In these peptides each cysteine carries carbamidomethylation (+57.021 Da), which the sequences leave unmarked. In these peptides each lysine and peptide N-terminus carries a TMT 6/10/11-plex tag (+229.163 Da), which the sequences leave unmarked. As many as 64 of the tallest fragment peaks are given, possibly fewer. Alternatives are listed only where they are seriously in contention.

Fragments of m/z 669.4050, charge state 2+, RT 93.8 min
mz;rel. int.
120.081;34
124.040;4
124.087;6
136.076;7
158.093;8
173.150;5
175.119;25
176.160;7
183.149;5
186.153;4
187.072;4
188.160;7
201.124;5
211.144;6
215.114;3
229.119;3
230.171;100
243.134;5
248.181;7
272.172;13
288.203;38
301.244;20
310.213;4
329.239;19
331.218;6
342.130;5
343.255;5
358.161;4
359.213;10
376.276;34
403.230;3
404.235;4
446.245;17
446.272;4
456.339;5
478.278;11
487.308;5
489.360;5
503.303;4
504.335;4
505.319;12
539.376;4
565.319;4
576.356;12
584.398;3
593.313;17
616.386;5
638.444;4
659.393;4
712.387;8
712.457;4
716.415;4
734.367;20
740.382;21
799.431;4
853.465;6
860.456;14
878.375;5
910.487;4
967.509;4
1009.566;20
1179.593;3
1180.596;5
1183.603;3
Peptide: VPLVAPEDLR
Est. probability: 99%
Modified residues: only the fixed ones
Formula: C58[13C]4H105N14[15N]O17
Calculated monoisotopic mass: 1336.7917 Da
Precursor error: +2.8 ppm
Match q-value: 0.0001
Protein match: Protein arginine N-methyltransferase 5 (Prmt5, Q8CIG8)
Taxon: Mus musculus
Order not fixed by the main ion series: P2-L3, A5-E7
What each peak is: 175.12 is y1 +R | 288.20 is y2 +L | 403.23 is y3 +D | 799.43 is y7 | 1009.57 is y9 +PL | 329.24 is b1 +V | 539.38 is b3 +PL | 638.44 is b4 +V | 158.09 is y1-NH3 | 301.24 is a1 | 310.21 is internal PLV | 342.13 is internal PED | 358.16 is internal EDL | 230.17 is intact tag

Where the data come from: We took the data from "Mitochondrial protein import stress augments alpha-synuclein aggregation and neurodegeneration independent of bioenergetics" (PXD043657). Origin (species): Mus musculus. Sample conditions: material: spinal cord, Triton X-100 insoluble fraction; extract: 0.5% Triton X-100 insoluble fraction. Protease for the digest: trypsin. Spectra were acquired on Orbitrap Fusion Lumos.